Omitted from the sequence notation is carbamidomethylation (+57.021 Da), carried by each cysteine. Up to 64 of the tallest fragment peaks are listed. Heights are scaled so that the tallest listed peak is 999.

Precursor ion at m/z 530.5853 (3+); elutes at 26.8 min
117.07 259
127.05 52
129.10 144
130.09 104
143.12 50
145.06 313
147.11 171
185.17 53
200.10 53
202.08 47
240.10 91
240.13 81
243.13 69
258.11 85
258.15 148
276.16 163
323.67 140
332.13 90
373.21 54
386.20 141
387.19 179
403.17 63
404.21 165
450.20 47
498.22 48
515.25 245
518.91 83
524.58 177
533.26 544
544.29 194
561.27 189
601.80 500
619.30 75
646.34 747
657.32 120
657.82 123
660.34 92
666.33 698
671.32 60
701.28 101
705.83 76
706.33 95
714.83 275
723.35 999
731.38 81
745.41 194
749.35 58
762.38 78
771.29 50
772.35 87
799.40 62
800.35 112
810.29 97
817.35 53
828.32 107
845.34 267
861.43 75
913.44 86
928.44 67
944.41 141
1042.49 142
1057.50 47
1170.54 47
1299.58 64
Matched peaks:
  723.35 y12++
  646.34 y5+
  666.33 y11++
  533.26 y4+
  601.80 y10++
  145.06 b2+
  714.83 y12-NH3++
  845.34 b8+
  117.07 a2+
  515.25 y4-H2O+
  745.41 y6+
  544.29 y9++
  387.19 y3-NH3+
  524.58 precursor-H2O+++
  147.11 y1+
  404.21 y3+
  276.16 y2+
  258.15 y2-H2O+
  129.10 y1-H2O+
  386.20 y3-H2O+
  944.41 b9+
  323.67 y5++
  657.82 y11-NH3++
  657.32 y11-H2O++
  828.32 b8-NH3+
  130.09 y1-NH3+
  240.10 internal EQ-H2O
  258.11 internal EQ
  243.13 internal LE
  373.21 y6++
  817.35 a8+
  127.05 b2-H2O+
  202.08 internal SN
Candidate peptides: {"GSNEDRGEVLEQEK": "almost certain"}
Modifications: none; Elemental formula: C63H104N20O28; Theoretical neutral mass: 1588.7329 Da; Precursor mass error: +0.7 ppm; Explained intensity: 76%; Species: Homo sapiens; Measured neutral mass: 1588.734 Da; Residues the ladder does not order: G1-S2, R6-E8

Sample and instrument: Sample species: Homo sapiens. Fragmentation technique: HCD.